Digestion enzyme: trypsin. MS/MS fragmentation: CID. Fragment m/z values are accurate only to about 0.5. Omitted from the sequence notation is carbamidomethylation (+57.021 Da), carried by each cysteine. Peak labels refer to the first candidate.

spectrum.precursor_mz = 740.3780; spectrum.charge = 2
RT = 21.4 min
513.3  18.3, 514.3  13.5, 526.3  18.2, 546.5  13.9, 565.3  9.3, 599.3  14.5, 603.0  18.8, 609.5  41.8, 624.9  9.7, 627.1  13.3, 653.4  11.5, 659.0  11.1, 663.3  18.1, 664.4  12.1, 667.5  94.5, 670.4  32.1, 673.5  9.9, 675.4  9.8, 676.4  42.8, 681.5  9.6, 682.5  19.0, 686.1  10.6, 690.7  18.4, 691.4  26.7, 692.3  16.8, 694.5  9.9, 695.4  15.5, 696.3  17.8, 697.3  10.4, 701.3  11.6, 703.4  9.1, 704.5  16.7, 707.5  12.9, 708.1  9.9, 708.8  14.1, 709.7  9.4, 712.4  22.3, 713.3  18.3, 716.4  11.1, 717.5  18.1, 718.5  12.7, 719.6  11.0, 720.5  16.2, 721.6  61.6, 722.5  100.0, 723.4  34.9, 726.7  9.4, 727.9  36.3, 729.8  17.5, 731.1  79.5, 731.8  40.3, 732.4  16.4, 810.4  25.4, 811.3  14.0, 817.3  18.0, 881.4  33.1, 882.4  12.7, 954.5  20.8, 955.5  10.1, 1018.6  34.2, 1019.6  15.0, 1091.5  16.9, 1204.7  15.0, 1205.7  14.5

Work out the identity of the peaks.
| m/z | ion |
|---|---|
| 526.3 | y(4) |
| 663.3 | y(5) |
| 810.4 | y(6) |
| 881.4 | y(7) |
| 1018.6 | y(8) |
| 609.5 | y(10)^2 |
| 599.3 | b(5) |
| 670.4 | b(6) |
| 817.3 | b(7) |
| 954.5 | b(8) |
| 1091.5 | b(9) |
| 667.5 | b(11)^2 |
| 731.1 | precursor-18^2 |
| 811.3 | y(6)+i |
| 882.4 | y(7)+i |
| 955.5 | b(8)+i |
| 1019.6 | y(8)+i |

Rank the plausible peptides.
1) YVAQHAFHHLEK - 99%

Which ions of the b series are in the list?
b5, b6, b7, b8, b9 and b11.

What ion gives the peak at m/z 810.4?
m/z 810.4 = y(6); the last 6 residues (FHHLEK), charge 1+.

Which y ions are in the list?
y4, y5, y6, y7, y8 and y10.